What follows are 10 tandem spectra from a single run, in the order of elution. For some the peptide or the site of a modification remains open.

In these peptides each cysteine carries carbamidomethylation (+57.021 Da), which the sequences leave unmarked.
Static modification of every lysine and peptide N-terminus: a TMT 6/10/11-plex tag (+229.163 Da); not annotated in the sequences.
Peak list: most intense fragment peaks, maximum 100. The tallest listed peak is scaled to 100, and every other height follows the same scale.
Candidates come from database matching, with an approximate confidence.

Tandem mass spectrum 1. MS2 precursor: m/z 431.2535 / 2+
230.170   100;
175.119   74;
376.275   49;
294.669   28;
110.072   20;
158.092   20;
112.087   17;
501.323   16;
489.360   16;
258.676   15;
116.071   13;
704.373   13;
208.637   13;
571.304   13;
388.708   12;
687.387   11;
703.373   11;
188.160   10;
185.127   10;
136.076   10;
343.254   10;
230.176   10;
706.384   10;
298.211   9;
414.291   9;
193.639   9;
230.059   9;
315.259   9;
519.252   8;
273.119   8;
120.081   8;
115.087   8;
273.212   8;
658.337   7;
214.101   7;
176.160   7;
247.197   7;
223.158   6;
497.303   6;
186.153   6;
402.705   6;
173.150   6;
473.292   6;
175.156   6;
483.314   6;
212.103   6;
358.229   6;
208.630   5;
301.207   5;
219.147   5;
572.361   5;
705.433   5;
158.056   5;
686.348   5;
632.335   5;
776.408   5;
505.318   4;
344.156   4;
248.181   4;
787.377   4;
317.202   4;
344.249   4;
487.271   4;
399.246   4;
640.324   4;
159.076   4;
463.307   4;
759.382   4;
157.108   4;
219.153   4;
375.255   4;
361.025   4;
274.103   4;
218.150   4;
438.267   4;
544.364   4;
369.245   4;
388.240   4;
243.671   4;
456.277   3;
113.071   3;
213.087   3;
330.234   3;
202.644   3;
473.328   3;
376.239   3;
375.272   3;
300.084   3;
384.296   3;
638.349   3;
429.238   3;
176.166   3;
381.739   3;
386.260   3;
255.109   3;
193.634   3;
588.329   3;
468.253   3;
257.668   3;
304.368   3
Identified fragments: -
Proposed peptide: no reliable match

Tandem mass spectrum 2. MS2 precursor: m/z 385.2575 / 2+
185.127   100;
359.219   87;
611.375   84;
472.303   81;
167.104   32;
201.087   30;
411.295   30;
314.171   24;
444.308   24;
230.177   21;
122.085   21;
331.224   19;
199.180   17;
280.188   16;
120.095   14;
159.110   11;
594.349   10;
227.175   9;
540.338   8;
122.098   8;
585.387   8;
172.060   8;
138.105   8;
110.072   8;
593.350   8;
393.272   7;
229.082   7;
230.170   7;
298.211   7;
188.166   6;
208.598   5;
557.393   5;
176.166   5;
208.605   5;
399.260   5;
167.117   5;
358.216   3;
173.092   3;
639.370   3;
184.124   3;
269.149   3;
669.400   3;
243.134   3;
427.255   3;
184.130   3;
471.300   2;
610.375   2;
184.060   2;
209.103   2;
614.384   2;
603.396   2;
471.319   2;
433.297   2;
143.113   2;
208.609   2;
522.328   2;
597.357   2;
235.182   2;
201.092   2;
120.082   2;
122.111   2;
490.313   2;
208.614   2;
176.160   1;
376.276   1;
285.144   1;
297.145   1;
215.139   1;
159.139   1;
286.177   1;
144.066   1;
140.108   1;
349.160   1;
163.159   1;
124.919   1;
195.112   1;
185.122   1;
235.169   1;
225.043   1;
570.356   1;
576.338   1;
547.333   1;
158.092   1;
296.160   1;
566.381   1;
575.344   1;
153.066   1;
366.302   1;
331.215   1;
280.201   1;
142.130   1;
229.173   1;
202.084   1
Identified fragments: -
Proposed peptide: no reliable match

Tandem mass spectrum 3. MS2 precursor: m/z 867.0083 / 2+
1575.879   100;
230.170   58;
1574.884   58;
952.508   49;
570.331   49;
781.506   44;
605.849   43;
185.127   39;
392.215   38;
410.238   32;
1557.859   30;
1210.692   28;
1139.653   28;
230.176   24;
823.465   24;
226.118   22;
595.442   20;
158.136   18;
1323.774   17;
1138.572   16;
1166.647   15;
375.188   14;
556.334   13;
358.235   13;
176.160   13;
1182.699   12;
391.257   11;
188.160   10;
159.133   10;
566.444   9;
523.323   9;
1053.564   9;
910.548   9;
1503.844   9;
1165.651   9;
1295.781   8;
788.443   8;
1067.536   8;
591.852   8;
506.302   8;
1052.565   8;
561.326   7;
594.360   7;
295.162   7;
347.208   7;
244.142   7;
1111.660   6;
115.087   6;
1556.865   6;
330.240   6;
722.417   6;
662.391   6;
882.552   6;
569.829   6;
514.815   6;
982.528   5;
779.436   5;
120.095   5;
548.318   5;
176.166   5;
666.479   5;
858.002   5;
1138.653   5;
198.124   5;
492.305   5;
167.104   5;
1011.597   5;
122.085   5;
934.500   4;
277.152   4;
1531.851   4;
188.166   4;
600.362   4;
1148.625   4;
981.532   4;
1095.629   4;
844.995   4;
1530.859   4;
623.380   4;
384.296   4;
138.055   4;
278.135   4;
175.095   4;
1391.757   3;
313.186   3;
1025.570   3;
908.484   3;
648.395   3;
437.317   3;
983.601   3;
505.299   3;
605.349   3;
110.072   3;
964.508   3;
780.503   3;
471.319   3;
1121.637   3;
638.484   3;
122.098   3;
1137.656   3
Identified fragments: -
Proposed peptide: no reliable match

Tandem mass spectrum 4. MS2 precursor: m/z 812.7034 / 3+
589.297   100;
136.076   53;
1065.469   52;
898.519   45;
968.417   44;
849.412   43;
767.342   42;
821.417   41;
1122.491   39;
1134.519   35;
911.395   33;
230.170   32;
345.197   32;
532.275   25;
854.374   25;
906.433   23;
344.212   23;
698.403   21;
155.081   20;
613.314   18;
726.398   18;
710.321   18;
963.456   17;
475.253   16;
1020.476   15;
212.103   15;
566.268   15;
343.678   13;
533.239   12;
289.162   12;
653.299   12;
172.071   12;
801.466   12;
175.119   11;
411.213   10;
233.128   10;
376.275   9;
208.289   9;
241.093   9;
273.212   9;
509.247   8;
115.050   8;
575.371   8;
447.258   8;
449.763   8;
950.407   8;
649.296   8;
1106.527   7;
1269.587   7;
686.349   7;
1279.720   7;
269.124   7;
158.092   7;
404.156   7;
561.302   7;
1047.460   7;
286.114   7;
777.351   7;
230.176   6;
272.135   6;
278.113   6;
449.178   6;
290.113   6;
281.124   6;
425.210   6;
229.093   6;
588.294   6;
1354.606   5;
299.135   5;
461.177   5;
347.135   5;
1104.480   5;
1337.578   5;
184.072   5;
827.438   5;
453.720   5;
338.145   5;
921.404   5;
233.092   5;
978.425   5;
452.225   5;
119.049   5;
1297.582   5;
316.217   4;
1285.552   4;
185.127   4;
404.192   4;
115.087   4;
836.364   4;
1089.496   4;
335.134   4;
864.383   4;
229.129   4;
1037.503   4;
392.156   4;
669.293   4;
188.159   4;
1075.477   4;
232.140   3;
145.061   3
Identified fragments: -
Proposed peptide: none found

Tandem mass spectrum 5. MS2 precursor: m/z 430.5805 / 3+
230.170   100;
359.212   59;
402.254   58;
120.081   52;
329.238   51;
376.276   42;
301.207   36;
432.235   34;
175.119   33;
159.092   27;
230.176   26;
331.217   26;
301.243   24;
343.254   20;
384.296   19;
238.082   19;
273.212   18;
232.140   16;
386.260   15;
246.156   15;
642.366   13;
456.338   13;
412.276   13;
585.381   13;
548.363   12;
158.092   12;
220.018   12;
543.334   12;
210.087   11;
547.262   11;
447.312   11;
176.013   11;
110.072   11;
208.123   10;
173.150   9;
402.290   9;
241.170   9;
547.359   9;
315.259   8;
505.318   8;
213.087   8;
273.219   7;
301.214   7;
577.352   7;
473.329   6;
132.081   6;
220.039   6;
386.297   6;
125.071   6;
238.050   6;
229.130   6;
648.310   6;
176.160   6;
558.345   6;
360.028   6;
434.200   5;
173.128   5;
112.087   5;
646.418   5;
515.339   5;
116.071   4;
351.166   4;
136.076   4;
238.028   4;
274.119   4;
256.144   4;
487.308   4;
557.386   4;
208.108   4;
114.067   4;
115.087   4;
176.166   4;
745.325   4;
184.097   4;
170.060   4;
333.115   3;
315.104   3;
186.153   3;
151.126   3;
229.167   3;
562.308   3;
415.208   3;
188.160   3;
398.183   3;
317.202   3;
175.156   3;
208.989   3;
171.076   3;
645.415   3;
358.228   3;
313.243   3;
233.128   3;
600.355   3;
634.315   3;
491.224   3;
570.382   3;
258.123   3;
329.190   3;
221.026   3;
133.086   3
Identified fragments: 230.170 = whole tag, 402.254 = a2, 301.207 = b1, 175.119 = y1, 273.212 = a1, 232.140 = y2, 158.092 = y1-NH3, 543.334 = b3, 434.200 = y4, 112.087 = Imm-R-NH3, 515.339 = a3, 634.315 = y6
Proposed peptide: AEIITVSDGR (confidence 35%)

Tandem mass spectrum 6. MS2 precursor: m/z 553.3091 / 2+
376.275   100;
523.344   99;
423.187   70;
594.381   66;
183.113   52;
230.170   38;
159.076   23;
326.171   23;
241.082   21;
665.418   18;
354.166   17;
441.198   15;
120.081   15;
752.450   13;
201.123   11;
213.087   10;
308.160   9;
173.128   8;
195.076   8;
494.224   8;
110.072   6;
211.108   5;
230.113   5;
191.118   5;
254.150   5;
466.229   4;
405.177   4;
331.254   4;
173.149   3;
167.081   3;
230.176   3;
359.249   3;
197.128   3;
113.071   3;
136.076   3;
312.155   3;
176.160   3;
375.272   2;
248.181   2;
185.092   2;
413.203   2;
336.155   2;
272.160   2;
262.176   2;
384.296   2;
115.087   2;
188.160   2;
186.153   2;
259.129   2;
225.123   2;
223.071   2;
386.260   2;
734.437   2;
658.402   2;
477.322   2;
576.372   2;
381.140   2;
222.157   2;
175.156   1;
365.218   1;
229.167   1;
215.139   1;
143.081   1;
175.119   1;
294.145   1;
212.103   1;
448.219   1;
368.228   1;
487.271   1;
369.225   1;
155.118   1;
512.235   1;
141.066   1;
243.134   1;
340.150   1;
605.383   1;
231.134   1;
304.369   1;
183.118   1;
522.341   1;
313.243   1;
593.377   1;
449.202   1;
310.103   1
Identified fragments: -
Proposed peptide: unidentified

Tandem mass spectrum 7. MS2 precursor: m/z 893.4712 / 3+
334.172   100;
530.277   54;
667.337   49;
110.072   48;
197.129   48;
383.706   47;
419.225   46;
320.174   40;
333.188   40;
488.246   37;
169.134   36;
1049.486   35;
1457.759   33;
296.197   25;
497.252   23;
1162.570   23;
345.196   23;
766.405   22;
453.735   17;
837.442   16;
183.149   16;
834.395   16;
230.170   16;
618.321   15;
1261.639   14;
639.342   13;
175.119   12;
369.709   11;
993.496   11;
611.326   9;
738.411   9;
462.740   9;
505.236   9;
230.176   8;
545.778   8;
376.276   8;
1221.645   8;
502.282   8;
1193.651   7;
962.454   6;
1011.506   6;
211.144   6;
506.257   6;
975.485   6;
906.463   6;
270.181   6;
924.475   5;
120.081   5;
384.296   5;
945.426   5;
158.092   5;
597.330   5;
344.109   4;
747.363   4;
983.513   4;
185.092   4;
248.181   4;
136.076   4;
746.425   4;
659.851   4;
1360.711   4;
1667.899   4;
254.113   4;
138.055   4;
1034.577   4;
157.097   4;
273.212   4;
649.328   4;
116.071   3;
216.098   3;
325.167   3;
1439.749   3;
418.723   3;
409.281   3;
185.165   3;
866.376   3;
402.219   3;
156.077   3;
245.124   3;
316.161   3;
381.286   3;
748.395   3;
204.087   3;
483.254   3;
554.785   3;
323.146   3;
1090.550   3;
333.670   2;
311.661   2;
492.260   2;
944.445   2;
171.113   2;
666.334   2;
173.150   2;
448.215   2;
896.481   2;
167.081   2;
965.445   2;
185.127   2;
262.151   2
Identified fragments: -
Proposed peptide: unassigned

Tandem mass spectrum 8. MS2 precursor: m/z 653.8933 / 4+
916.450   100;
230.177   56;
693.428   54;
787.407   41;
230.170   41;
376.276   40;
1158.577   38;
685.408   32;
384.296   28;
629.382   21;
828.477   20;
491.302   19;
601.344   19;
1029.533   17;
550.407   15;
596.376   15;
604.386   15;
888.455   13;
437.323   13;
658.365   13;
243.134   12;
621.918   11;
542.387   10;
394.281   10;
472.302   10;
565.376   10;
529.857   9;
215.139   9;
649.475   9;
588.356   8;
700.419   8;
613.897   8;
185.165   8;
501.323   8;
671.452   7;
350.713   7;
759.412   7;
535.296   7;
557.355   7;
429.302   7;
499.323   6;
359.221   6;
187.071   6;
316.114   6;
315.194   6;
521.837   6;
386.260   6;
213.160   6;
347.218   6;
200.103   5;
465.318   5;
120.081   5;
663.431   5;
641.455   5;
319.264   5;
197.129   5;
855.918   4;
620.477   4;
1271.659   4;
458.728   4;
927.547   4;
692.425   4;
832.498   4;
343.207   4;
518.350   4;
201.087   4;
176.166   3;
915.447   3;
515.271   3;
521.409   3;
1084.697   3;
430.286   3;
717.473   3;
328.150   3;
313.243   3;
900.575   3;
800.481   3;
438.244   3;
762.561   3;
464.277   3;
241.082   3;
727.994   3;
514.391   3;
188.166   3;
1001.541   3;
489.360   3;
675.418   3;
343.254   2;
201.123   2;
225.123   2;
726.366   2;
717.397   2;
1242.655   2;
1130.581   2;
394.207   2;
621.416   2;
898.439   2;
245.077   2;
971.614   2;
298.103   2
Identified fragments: -
Proposed peptide: no reliable match

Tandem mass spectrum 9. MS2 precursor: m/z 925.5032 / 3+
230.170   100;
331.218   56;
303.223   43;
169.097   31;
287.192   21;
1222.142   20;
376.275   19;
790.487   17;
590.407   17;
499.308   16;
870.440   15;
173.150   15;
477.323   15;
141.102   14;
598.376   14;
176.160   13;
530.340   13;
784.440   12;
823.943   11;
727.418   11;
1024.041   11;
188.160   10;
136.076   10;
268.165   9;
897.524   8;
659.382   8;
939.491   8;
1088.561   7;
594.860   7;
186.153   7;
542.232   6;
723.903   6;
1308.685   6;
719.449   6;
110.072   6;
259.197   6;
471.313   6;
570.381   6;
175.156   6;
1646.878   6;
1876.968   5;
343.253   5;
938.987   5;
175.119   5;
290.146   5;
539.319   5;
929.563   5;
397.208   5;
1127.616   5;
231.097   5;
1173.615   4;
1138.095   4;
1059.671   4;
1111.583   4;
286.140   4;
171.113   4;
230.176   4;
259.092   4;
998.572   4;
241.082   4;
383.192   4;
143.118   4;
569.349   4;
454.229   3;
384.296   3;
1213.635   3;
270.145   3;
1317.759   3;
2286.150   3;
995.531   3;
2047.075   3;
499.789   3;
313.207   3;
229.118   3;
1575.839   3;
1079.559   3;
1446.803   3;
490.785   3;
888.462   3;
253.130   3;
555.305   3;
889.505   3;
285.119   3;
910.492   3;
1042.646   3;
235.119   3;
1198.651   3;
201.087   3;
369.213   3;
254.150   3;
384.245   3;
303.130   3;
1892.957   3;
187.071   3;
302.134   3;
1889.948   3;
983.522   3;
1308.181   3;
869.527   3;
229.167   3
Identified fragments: -
Proposed peptide: no reliable match
Several fragments fit a peptide of similar m/z: TPAVEGLTEAEEEELRAELTK/3 at m/z 925.17, with 376.275 = y1, 477.323 = y2, 499.308 = b3, 590.407 = y3, 598.376 = b4, 719.449 = y4, 727.418 = b5, 784.440 = b6, 790.487 = y5, 897.524 = b7, 998.572 = b8, 1059.671 = y7, 1127.616 = b9, 1198.651 = b10, 1317.759 = y9, 1446.803 = y10, 1575.839 = y11, 1646.878 = y12, 1876.968 = y14, 2047.075 = y16

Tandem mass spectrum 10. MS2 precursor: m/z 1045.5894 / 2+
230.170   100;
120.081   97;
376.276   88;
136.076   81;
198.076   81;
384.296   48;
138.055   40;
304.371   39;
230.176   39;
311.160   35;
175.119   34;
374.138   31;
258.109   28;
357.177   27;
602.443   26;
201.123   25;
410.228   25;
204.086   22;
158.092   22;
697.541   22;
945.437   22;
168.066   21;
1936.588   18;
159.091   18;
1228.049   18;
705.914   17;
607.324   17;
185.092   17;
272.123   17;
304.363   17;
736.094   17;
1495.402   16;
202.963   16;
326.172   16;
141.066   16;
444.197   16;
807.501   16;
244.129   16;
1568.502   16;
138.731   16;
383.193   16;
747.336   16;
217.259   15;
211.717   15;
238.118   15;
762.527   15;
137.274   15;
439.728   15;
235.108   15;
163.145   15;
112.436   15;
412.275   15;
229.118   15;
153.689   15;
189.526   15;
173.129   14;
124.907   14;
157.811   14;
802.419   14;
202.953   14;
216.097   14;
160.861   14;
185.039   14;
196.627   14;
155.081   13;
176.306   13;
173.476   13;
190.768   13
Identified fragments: -
Proposed peptide: not identified

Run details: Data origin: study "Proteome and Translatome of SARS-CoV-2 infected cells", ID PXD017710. Sample: Homo sapiens. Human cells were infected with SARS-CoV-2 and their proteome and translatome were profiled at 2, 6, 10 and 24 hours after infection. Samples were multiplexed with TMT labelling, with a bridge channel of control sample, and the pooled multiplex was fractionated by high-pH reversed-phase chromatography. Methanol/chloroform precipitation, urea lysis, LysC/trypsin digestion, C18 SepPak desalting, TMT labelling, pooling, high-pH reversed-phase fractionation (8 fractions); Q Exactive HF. enzyme=trypsin. Acquisition: HCD on Q Exactive HF.